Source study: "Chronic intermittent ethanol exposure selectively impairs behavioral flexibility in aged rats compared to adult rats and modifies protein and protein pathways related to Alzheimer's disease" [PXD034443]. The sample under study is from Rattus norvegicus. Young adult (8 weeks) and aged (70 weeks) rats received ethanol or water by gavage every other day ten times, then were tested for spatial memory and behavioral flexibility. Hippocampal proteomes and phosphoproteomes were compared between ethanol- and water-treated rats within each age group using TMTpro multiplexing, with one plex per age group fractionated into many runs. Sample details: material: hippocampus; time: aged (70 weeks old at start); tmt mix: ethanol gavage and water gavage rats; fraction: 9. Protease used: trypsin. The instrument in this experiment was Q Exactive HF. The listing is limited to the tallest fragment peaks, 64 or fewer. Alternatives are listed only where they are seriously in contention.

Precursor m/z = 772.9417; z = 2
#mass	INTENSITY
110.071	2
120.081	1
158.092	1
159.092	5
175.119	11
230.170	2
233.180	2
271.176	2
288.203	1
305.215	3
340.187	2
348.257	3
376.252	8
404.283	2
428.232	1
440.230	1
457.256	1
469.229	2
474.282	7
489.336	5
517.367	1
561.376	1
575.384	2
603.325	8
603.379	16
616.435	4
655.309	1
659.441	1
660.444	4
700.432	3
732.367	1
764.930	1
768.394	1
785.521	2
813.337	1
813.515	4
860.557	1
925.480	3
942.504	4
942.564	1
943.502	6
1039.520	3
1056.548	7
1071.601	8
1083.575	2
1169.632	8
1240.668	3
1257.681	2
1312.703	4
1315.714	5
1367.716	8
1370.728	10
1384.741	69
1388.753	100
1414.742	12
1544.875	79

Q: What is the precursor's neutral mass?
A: M = (m/z − 1.00728) × 2 = 1543.869 Da.

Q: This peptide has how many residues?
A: Its length is 10 residues.

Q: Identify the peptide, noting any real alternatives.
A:
1) [TMTpro]-ALNPLEEWLR - 99%

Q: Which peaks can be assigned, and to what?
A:
175.119	y1
288.203	y2
474.282	y3
603.325	y4
732.367	y5
942.504	y7
1056.548	y8
1169.632	y9
376.252	b1
489.336	b2
603.379	b3
700.432	b4
813.515	b5
942.564	b6
1071.601	b7
1257.681	b8
158.092	y1-NH3
271.176	y2-NH3
457.256	y3-NH3
925.480	y7-NH3
1039.520	y8-NH3
348.257	a1
575.384	a3
785.521	a5
1544.875	precursor
340.187	PLE internal
469.229	PLEE internal
655.309	PLEEW internal
768.394	PLEEWL internal
159.092	immonium W
305.215	tag ion

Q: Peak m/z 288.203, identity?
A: Identity of m/z 288.203: y2 - the last 2 residues (LR), charge 1+.

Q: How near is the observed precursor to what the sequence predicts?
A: The error is +0.3 ppm relative to the theoretical m/z of 772.9414.

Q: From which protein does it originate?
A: Valine--tRNA ligase (Vars1, Q04462), residues 138 to 147 (shared; other genes: 1).

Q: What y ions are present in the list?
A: y1, y2, y3, y4, y5, y7, y8 and y9.